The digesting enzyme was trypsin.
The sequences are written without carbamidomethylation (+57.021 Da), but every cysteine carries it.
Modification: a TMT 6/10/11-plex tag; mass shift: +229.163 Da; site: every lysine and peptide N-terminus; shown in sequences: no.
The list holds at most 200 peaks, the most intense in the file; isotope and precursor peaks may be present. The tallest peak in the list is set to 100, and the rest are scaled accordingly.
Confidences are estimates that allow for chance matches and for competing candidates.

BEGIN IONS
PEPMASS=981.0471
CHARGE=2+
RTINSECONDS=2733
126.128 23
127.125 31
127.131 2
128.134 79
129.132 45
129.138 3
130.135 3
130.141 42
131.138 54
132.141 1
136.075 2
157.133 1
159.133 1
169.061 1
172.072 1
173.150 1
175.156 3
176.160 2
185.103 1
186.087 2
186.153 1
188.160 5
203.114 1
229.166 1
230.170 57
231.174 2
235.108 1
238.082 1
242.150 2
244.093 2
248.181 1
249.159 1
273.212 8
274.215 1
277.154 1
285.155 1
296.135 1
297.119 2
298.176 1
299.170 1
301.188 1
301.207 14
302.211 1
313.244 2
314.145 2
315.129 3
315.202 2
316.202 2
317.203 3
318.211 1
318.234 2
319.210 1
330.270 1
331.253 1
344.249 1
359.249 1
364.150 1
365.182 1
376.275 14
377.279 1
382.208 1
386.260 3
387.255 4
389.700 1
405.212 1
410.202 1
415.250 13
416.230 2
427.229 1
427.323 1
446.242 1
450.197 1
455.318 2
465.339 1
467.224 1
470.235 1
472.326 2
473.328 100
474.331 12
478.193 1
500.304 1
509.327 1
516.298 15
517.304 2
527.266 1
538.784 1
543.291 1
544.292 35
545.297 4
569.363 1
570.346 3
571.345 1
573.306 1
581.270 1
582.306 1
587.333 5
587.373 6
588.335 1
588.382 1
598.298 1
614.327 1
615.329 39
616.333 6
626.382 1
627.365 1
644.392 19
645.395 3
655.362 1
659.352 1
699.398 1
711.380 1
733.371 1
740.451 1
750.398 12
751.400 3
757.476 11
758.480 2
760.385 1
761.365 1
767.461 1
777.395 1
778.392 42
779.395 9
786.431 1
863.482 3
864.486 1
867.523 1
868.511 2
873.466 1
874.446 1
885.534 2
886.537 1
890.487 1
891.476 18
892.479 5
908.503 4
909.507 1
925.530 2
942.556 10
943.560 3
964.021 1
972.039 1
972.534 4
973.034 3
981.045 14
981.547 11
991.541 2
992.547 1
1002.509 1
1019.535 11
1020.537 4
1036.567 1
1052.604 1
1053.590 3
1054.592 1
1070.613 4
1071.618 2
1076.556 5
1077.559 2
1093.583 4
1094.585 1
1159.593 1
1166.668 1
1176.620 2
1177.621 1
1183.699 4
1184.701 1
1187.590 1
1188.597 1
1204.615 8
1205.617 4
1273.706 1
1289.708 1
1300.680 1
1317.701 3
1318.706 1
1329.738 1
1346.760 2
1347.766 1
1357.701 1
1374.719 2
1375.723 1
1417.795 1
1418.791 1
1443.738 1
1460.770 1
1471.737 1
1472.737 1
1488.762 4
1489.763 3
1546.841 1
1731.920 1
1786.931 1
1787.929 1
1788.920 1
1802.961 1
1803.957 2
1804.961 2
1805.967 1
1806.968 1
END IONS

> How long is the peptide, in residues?
Peptide length = 14 residues.

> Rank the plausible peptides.
ANEAYLQGQLGNPK (confident)

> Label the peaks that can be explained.
ion	m/z
y1	376.275
y2	473.328
y3	587.373
y4	644.392
y5	757.476
y6	885.534
y7	942.556
y8	1070.613
y9	1183.699
y10	1346.760
y11	1417.795
y12	1546.841
b1	301.207
b2	415.250
b3	544.292
b4	615.329
b5	778.392
b6	891.476
b7	1019.535
b8	1076.556
b9	1204.615
b10	1317.701
b11	1374.719
b12	1488.762
y1-NH3	359.249
y2-H2O	455.318
y3-H2O	569.363
y3-NH3	570.346
y4-H2O	626.382
y4-NH3	627.365
y5-NH3	740.451
y6-NH3	868.511
y7-NH3	925.530
y8-NH3	1053.590
y9-NH3	1166.668
y10-NH3	1329.738
b3-NH3	527.266
b4-NH3	598.298
b5-H2O	760.385
b5-NH3	761.365
b6-H2O	873.466
b6-NH3	874.446
b7-NH3	1002.509
b9-NH3	1187.590
b10-NH3	1300.680
b11-NH3	1357.701
b12-NH3	1471.737
a1	273.212
a2	387.255
a3	516.298
a4	587.333
a5	750.398
a6	863.482
a7	991.541
a9	1176.620
a10	1289.708
a12	1460.770
parent-H2O²⁺	972.039
parent-NH3²⁺	972.534
parent²⁺	981.045
internal GN	172.072
internal QG	186.087
internal AY	235.108
internal LQ	242.150
internal NE	244.093
internal YL-CO	249.159
internal YL	277.154
internal LGN	285.155
internal NEA-H2O	297.119
internal LQG	299.170
internal QGQ	314.145
internal NEA	315.129
internal EAY	364.150
internal LGNP	382.208
internal YLQ	405.212
internal LQGQ	427.229
internal NEAY	478.193
imm. Y	136.075
tag ion	230.170
reporter ion	126.128
reporter ion	127.125
reporter ion	127.131
reporter ion	128.134
reporter ion	129.132
reporter ion	129.138
reporter ion	130.135
reporter ion	130.141
reporter ion	131.138
reporter ion 13C	132.141
tag ion 13C	231.174
a1 13C	274.215
b1 13C	302.211
y1 13C	377.279
y2 13C	474.331
a3 13C	517.304
b3 13C	545.297
y3-NH3 13C	571.345
a4 13C	588.335
b4 13C	616.333
y4 13C	645.395
a5 13C	751.400
y5 13C	758.480
b5 13C	779.395
a6 13C	864.486
y6 13C	886.537
b6 13C	892.479
y7 13C	943.560
parent-NH3²⁺ 13C	973.034
parent²⁺ 13C	981.547
a7 13C	992.547
b7 13C	1020.537
y8-NH3 13C	1054.592
y8 13C	1071.618
b8 13C	1077.559
a9 13C	1177.621
y9 13C	1184.701
b9-NH3 13C	1188.597
b9 13C	1205.617
b10 13C	1318.706
y10 13C	1347.766
b11 13C	1375.723
y11 13C	1418.791
b12-NH3 13C	1472.737
b12 13C	1489.763

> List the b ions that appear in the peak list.
b1, b2, b3, b4, b5, b6, b7, b8, b9, b10, b11 and b12.

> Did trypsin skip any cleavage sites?
None.